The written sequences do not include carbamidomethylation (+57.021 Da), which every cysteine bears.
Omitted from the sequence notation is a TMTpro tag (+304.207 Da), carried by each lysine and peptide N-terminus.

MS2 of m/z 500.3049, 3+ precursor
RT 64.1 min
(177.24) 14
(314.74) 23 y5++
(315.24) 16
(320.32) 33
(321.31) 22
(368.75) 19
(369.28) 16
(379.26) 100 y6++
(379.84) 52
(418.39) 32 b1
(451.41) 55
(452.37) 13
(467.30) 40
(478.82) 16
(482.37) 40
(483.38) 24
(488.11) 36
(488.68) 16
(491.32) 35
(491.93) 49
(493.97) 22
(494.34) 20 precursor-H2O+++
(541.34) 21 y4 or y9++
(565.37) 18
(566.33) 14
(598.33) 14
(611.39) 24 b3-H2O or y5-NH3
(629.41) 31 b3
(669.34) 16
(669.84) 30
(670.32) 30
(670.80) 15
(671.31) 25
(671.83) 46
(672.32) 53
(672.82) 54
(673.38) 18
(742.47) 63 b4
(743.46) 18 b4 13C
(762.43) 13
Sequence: LPNLESLRPR [likely]
Measured neutral mass: 1497.893 Da

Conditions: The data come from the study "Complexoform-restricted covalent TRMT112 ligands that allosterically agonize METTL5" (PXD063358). This sample is of Homo sapiens origin. For digestion, trypsin was used. The fragments were produced by CID. MS2 resolution: low (0.5 m/z tolerance).